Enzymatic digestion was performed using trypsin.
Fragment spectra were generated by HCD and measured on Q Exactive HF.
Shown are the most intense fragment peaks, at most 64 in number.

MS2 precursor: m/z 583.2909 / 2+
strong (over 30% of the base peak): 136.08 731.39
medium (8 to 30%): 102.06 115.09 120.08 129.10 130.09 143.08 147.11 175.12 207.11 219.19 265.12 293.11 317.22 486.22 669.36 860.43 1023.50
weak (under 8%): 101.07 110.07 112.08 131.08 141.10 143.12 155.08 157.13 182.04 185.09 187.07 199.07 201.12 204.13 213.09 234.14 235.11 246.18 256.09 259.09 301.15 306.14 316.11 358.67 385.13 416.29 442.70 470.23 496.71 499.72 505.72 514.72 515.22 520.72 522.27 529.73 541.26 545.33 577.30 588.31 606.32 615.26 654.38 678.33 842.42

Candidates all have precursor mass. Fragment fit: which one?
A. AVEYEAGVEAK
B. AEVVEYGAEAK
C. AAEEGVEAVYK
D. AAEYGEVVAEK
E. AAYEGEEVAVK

AAYEGEEVAVK, listed as E. Count the b and y ions that match: 1 for A, 1 for B, 3 for C, 5 for D and 10 for E.

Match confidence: almost certain
Peak assignments: 147.11 (y(1)), 246.18 (y(2)), 317.22 (y(3)), 416.29 (y(4)), 545.33 (y(5)), 731.39 (y(7)), 860.43 (y(8)), 1023.50 (y(9)), 143.08 (b(2)), 306.14 (b(3)), 129.10 (y(1)-H2O), 130.09 (y(1)-NH3), 842.42 (y(8)-H2O), 115.09 (a(2)), 187.07 (internal-EG), 207.11 (internal-AY-CO), 235.11 (internal-AY), 259.09 (internal-EE), 265.12 (internal-YE-CO), 293.11 (internal-YE), 316.11 (internal-EGE), 102.06 (E immonium), 136.08 (Y immonium)